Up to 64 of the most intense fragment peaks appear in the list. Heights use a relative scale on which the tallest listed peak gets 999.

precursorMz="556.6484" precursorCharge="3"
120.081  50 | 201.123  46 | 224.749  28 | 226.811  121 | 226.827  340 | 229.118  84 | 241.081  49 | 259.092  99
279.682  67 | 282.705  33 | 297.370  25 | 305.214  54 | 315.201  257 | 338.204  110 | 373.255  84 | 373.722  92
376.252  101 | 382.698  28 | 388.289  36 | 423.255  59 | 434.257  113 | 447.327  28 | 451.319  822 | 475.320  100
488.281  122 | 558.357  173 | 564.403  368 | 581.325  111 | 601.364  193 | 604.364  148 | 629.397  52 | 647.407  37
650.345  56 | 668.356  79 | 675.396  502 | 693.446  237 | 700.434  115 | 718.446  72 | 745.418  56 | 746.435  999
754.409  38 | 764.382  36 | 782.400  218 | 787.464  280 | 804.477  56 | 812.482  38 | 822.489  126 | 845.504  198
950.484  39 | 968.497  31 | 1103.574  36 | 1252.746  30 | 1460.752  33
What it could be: {"[TMTpro]-EFSNVSVIDVVR": 0.99}
Modifications: a TMTpro tag on the N-terminus; Chemical formula: C68[13C]7H123N17[15N]2O23; Calculated monoisotopic mass: 1666.9215 Da; Precursor error: +1.1 ppm; Intensity explained: 22%; Bond coverage: 9 of 11; Stretches of unproven order: V10-R12
Labelled peaks:
120.081: imm(F)
305.214: tag ion
373.255: y3
434.257: b1
488.281: y4
581.325: b2
601.364: y5
650.345: b3-H2O
668.356: b3
700.434: y6
764.382: b4-H2O
782.400: b4
787.464: y7
950.484: b6-H2O
968.497: b6

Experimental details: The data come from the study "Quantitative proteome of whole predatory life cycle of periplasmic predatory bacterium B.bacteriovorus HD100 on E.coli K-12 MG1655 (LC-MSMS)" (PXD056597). This sample is of Bdellovibrio bacteriovorus HD100 origin. Conditions of this sample: strain: HD100 and K-12 MG1655; material: cell pellet; genotype: wild type; medium: Ca/HEPES buffer. Protease: trypsin. The instrument in this experiment was Orbitrap Fusion Lumos.